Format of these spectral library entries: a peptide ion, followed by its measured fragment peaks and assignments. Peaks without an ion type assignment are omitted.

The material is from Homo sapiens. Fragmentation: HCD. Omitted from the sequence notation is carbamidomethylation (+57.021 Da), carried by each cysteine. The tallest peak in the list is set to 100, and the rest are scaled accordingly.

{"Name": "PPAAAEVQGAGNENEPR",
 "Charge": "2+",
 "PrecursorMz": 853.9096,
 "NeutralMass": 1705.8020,
 "peakList": [[101.071, 4, "imm(Q)"], [102.055, 5, "imm(E)"], [112.087, 4, "imm(R-NH3)"], [115.087, 12, "internal AA-CO"], [141.102, 14, "internal PA-CO"], [143.081, 5, "internal AA"], [167.118, 4, "a2"], [169.097, 48, "internal PA"], [175.119, 34, "y1"], [183.078, 4, "internal AE-H2O"], [195.113, 25, "b2"], [201.087, 5, "internal AE"], [216.098, 3, "internal NE-CO"], [240.135, 38, "internal PAA"], [244.093, 12, "internal NE"], [255.145, 24, "y2-NH3"], [266.150, 41, "b3"], [272.126, 4, "internal AAE"], [272.172, 100, "y2"], [309.194, 15, "a4"], [311.170, 26, "internal PAAA"], [337.187, 49, "b4"], [343.161, 4, "internal AAAE"], [380.231, 12, "a5"], [408.225, 28, "b5"], [440.216, 27, "internal PAAAE"], [509.273, 6, "a6"], [515.257, 17, "y4"], [537.267, 57, "b6"], [539.283, 12, "internal PAAAEV"], [608.343, 4, "a7"], [636.338, 22, "b7"], [644.305, 5, "y5"], [758.343, 5, "y6"], [764.399, 11, "b8"], [805.384, 21, "y16 2+"], [815.361, 28, "y7"], [845.396, 19, "prec-NH3 2+"], [886.404, 13, "y8"], [926.386, 5, "y9-NH3"], [943.421, 80, "y9"], [1053.472, 5, "y10-H2O"], [1054.456, 23, "y10-NH3"], [1071.478, 64, "y10"], [1170.551, 43, "y11"], [1299.603, 22, "y12"], [1370.630, 25, "y13"], [1441.659, 18, "y14"], [1512.721, 15, "y15"], [1609.744, 12, "y16"]]}
Estimated probability: 99%